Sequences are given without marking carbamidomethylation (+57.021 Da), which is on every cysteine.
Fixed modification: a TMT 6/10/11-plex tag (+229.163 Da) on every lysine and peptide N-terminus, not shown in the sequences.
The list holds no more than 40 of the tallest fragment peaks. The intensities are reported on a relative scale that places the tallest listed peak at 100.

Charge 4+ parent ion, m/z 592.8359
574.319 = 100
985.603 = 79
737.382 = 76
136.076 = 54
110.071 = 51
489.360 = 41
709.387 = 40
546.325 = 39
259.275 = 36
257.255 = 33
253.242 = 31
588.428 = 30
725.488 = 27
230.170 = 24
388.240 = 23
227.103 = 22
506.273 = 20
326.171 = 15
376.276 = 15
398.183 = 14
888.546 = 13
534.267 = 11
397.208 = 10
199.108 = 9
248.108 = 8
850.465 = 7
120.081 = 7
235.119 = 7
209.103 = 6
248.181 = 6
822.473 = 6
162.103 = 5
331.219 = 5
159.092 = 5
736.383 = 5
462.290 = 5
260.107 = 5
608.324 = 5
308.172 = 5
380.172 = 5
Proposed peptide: TGWYLPEVAHPYHVLK
Estimated confidence: 99%
Modifications: only the fixed ones
Molecular formula: C109[13C]8H172N24[15N]2O26
Monoisotopic mass: 2367.3145 Da
Backbone bonds with an ion: 11 of 15
Organism: Mytilus galloprovincialis
Order not fixed by the main ion series: P6-H10
Fragment annotation: 110.07: immonium H, 136.08: immonium Y, 159.09: immonium W, 199.11: int. PE-CO, 209.10: int. AH, 227.10: int. PE, 230.17: tag ion, 235.12: int. HP, 308.17: int. VAH, 326.17: int. PEV, 331.22: b1, 376.28: y1, 388.24: b2, 397.21: int. PEVA, 398.18: int. HPY, 489.36: y2, 534.27: int. PEVAH, 546.33: a3, 574.32: b3, 588.43: y3, 709.39: a4, 725.49: y4, 737.38: b4, 822.47: a5, 850.47: b5, 888.55: y5, 985.60: y6

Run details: Sample organism: Mytilus galloprovincialis. Conditions of this sample: run type: fraction series; material: gills; mixed conditions: control, solvent control (acetone) and TDCPP 10 µg/L at 7 and 28 days; extract: high pH reversed-phase peptide fraction; fraction: fraction 8. The proteins had been digested by trypsin. Note that the instrument was LTQ Orbitrap Elite.